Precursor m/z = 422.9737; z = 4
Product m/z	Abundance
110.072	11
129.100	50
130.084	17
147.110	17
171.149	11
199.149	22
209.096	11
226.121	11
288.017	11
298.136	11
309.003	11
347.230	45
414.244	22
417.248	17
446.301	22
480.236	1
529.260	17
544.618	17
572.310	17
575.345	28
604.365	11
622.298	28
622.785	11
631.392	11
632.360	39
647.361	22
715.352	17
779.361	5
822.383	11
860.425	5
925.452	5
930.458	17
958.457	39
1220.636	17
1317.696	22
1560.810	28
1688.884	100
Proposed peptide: GADKPTHNHVGEVSLK
Est. probability: 99%
Modified residues: none | Chemical formula: C72H117N23O24 | Explained intensity: 63% | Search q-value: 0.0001 | Stretches of unproven order: D3-K4, T6-H9, L15-K16
Annotated peaks: 110.072: immonium H, 130.084: y1-NH3, 226.121: b5-H2O 2+, 347.230: y3, 446.301: y4, 529.260: b10 2+, 544.618: y15 3+, 575.345: y5, 622.298: b12 2+, 632.360: y6, 715.352: b14 2+, 930.458: a9, 958.457: b9, 1220.636: y11, 1317.696: y12, 1560.810: y14, 1688.884: precursor

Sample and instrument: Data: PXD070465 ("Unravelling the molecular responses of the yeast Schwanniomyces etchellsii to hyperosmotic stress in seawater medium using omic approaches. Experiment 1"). Sample details: organism: Schwanniomyces etchellsii; strain: CECT 11406; material: yeast cells. Proteolysis was carried out with trypsin. Acquisition was done on TripleTOF 6600+.